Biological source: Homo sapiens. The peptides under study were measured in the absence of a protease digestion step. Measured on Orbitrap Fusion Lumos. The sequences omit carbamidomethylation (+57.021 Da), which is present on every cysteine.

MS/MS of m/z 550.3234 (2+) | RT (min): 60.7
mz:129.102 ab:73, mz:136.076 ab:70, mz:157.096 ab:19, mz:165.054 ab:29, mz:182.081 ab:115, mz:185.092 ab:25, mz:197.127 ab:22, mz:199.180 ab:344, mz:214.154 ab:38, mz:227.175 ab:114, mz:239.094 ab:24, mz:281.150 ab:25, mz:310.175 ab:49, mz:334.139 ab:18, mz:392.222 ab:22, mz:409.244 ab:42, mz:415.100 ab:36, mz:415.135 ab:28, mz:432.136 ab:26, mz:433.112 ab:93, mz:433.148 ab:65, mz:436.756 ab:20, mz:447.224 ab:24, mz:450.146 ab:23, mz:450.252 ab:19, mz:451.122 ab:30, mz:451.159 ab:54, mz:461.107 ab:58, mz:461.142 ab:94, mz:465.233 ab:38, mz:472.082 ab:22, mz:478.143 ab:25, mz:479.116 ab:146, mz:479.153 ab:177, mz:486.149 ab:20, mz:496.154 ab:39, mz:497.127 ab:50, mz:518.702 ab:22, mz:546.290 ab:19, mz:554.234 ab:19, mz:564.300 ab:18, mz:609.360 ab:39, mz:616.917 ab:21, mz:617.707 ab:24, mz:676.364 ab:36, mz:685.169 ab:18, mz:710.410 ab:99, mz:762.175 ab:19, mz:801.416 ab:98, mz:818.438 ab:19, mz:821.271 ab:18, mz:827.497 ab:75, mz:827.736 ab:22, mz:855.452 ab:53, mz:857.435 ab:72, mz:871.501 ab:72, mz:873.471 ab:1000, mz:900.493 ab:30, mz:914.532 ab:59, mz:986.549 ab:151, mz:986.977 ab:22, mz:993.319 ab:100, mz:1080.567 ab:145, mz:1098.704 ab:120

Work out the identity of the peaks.
y2 +YK at 310.175 | y3 +V at 409.244 | y5 +SI at 609.360 | y6 +T at 710.410 | y7 +Y at 873.471 | y8 +I at 986.549 | b2 +II at 227.175 | y1-H2O at 129.102 | y7-H2O at 855.452 | a2 at 199.180 | internal-IYTS at 465.233 | Y immonium at 136.076

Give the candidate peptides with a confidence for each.
IIYTSIVYK
Reliability: very strong, 99%

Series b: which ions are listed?
b2.

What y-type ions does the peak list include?
y2, y3, y5, y6, y7 and y8.